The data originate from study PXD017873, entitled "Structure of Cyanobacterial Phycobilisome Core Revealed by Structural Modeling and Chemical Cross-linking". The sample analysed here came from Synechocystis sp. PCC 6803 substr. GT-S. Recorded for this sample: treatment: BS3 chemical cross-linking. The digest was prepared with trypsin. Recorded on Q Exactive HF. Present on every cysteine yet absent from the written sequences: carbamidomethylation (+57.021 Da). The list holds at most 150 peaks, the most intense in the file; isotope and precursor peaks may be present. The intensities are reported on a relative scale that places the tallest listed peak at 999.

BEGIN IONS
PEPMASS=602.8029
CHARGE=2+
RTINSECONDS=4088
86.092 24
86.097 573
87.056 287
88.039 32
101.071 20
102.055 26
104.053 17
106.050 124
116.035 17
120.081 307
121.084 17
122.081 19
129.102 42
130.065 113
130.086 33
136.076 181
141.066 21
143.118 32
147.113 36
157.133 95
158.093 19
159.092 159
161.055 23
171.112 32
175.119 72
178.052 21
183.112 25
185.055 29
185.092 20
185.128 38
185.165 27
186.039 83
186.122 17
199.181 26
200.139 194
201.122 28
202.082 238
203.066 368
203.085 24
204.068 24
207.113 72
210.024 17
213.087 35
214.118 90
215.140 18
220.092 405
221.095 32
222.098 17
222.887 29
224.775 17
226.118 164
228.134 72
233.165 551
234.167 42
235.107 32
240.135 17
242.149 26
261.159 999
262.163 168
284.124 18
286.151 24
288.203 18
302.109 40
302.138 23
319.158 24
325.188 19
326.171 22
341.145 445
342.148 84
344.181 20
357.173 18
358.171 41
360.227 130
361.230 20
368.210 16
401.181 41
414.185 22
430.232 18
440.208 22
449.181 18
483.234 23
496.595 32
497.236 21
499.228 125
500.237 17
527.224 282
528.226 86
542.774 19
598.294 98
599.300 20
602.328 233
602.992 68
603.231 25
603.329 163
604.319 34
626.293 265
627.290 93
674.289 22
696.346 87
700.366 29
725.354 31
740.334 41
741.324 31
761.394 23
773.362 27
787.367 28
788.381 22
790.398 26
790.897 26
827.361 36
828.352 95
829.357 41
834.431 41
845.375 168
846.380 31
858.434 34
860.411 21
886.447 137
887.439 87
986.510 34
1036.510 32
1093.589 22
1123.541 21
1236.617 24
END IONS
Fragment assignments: b2 (261.159), imm(L/I) (86.097), a2 (233.165), int PQD (341.145), y2 (220.092), y2-NH3 (203.066), imm(F) (120.081), imm(N) (87.056), int PQDW (527.224), int PQDWV (626.293), y2-H2O (202.082), y7 (845.375), b2 M+1 (262.163), int PQ (226.118), imm(W) (159.092), b7 (886.447), b3 (360.227), y1 (106.050), y7-NH3 (828.352), int VN (214.118), int PQDW M+1 (528.226), int PQD M+1 (342.148), a2 M+1 (234.167), int DWV (401.181), y7-NH3 M+1 (829.357), int PQDWVN (740.334), y7-H2O (827.361), y1-H2O (88.039), y2 M+1 (221.095), y7 M+1 (846.380), b6 (700.366), y2-NH3 M+1 (204.068), y3 (319.158), y2-H2O M+1 (203.085), y3-NH3 (302.138), imm(Q) (101.071), b3 M+1 (361.230), int VPQ (325.188), int VN-CO (186.122), imm(F) M+1 (121.084)
Assignment: FLVPQDWVNS
Confidence: near certain, 99%
Mods: none | Chemical formula: C57H81N13O16 | Calculated monoisotopic mass: 1203.5924 Da | Explained intensity: 65% | Backbone bonds with an ion: 6 of 9 | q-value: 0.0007 | From protein: Oxygen-dependent coproporphyrinogen-III oxidase (hemF, P72848) | Location: 331-340 | Order not fixed by the main ion series: F1-L2, P4-D6